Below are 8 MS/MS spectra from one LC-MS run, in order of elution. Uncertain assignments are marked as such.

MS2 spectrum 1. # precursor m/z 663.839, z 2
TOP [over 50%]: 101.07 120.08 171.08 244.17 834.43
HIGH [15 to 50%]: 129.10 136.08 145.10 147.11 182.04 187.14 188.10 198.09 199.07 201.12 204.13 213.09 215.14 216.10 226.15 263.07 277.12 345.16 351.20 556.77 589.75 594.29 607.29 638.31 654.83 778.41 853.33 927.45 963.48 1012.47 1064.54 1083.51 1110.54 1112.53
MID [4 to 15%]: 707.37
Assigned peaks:
147.11	y1 +K
244.17	y2 +P
927.45	y8
1112.53	y10 +NA
556.77	y10++
607.29	y11++ +T
215.14	b2 +LT
1012.47	b9
1083.51	b10 +A
129.10	y1-H2O
226.15	y2-H2O
187.14	a2
654.83	prec-H2O++
120.08	Imm-F
Peptide candidates:
  LTNASFINEAPK + a sodium ion in place of a proton (+21.982 Da) (site open) - very likely

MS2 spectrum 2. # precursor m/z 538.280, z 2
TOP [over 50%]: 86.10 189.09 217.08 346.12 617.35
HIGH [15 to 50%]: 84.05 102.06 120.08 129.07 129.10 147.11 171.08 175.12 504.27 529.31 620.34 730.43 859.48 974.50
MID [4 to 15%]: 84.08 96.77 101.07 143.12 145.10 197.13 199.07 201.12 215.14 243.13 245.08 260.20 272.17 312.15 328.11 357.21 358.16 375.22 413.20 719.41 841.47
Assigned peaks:
147.11	y1 +K
260.20	y2 +L
375.22	y3 +S(fo)
504.27	y4 +E
617.35	y5 +L
730.43	y6 +I
859.48	y7 +E
974.50	y8 +D
217.08	b2 +TD
346.12	b3 +E
129.10	y1-H2O
357.21	y3-H2O
841.47	y7-H2O
199.07	b2-H2O
328.11	b3-H2O
189.09	a2
215.14	EI-CO internal
243.13	EI internal
245.08	DE internal
358.16	DEI internal
84.05	Imm-E-H2O
84.08	Imm-K-NH3
86.10	Imm-L/I
102.06	Imm-E
Peptide candidates:
  TDEILES(fo)LK - very likely
PTMs: formylation on S7

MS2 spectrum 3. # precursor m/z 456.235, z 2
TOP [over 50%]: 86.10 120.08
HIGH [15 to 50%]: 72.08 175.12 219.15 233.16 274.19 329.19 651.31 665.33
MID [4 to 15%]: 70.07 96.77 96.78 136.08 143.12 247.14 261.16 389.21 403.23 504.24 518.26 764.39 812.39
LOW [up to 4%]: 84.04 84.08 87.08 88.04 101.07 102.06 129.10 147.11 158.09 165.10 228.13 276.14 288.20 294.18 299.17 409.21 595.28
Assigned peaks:
175.12	y1 +R
274.19	y2 +V
389.21	y3 +D
504.24	y4 +D
651.31	y5 +F
764.39	y6 +L
261.16	b2 +FL
158.09	y1-NH3
233.16	a2
72.08	Imm-V
86.10	Imm-L/I
88.04	Imm-D
120.08	Imm-F
Peptide candidates:
  FLFDDVR - likely
  FIFDDVR - long shot
The I/L forms fit the peaks equally well.

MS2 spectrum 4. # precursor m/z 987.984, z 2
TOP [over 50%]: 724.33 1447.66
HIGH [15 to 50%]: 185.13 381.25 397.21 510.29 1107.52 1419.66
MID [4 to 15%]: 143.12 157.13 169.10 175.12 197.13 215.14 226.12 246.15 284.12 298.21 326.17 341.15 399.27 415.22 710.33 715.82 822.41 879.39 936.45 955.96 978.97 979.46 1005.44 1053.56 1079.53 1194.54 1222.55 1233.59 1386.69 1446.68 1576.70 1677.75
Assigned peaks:
175.12	y1 +R
246.15	y2 +A
822.41	y7
936.45	y8 +N
1107.52	y10 +GN
1222.55	y11 +D
1447.66	y13 +PQ
724.33	y13++
1576.70	y14 +E
1677.75	y15 +T
185.13	b2 +AL
298.21	b3 +L
399.27	b4 +T
715.82	y13-NH3++
381.25	b4-H2O
510.29	b5-H2O
157.13	a2
978.97	prec-H2O++
979.46	prec-NH3++
197.13	LT-H2O internal
215.14	LT internal
226.12	PQ internal
341.15	PQD internal
Peptide candidates:
  ALLTEPQDGNNS(fo)FNSLAR - toss-up
  ALLTEPQDGNNSFNS(fo)LAR - toss-up
Positional isomers that this scan does not fully resolve.

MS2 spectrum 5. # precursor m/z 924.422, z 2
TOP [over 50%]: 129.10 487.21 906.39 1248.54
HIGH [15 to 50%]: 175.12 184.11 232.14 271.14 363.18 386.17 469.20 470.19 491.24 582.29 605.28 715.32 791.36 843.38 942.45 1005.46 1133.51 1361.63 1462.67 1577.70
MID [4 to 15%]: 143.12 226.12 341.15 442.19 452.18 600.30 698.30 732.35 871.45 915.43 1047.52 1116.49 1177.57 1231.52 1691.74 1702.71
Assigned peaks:
175.12	y1 +R
232.14	y2 +G
363.18	y3 +M
491.24	y4 +Q
605.28	y5 +N
791.36	y6 +W
906.39	y7 +D
1005.46	y8 +V
1133.51	y9 +Q
1248.54	y10 +D
1361.63	y11 +L
1462.67	y12 +T
1577.70	y13 +D
1691.74	y14 +N
271.14	b2 +(cam)-VN
386.17	b3 +D
487.21	b4 +T
600.30	b5 +L
715.32	b6 +D
843.38	b7 +Q
942.45	b8 +V
1116.49	y9-NH3
1231.52	y10-NH3
469.20	b4-H2O
470.19	b4-NH3
582.29	b5-H2O
698.30	b6-NH3
129.10	a1
Peptide candidates:
  (cam)-VNDTLDQVDWNQMGR - very likely
PTMs: carbamidomethylation on the N-terminus

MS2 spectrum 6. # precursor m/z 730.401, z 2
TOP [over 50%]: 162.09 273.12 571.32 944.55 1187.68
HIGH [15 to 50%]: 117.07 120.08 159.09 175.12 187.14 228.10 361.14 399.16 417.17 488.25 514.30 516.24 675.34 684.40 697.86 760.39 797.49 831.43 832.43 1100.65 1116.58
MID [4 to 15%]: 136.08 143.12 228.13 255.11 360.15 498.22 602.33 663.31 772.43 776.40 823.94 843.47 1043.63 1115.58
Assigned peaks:
175.12	y1 +R
514.30	y4 +PLE
571.32	y5 +G
684.40	y6 +I
797.49	y7 +L
944.55	y8 +F
1043.63	y9 +V
1100.65	y10 +G
1187.68	y11 +S
273.12	b2 +(cam)-SQ
360.15	b3 +S
417.17	b4 +G
516.24	b5 +V
663.31	b6 +F
776.40	b7 +L
255.11	b2-H2O
399.16	b4-H2O
117.07	a1
488.25	a5
120.08	Imm-F
Peptide candidates:
  (cam)-SQSGVFLIGPLER - likely

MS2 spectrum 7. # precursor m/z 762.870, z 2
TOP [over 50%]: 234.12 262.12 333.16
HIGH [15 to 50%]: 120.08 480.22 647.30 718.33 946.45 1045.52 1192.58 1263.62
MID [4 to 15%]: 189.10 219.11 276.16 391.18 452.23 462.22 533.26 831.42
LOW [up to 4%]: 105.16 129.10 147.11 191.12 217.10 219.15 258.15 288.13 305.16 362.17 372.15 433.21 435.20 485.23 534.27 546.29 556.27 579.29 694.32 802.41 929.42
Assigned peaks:
147.11	y1 +K
276.16	y2 +E
391.18	y3 +D
462.22	y4 +A
533.26	y5 +A
647.30	y6 +N
718.33	y7 +A
831.42	y8 +L
946.45	y9 +D
1045.52	y10 +V
1192.58	y11 +F
1263.62	y12 +A
262.12	b2 +(cam)-GF
333.16	b3 +A
480.22	b4 +F
579.29	b5 +V
694.32	b6 +D
129.10	y1-H2O
258.15	y2-H2O
929.42	y9-NH3
234.12	a2
305.16	a3
452.23	a4
191.12	FA-CO internal
219.11	FA internal
362.17	FVD internal
372.15	NAAD internal
433.21	AFVD internal
120.08	Imm-F
Peptide candidates:
  (cam)-GFAFVDLANAADEK - likely

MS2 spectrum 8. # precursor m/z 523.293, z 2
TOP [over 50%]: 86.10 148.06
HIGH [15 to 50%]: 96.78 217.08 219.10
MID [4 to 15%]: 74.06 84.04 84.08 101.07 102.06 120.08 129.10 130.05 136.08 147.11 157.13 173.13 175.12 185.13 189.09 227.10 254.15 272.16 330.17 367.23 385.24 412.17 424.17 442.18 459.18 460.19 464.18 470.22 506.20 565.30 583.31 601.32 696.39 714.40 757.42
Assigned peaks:
148.06	y1 +E
219.10	y2 +A
217.08	b2 +SE
330.17	b3 +L
601.32	b6 +LSA
714.40	b7 +L
130.05	y1-H2O
583.31	b6-H2O
696.39	b7-H2O
189.09	a2
157.13	AL-CO internal
185.13	AL internal
254.15	LSA-H2O internal
272.16	LSA internal
385.24	LLSA internal
84.04	Imm-E-H2O
86.10	Imm-L/I
102.06	Imm-E
Peptide candidates:
  SELLSALLAE - near certain
PTMs: none

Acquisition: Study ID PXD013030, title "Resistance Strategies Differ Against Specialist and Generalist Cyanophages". Experimental condition: organism: Synechococcus; treatment: cyanophage infection. The digesting enzyme was trypsin. Instrument used: Q Exactive. Fragmentation used: HCD.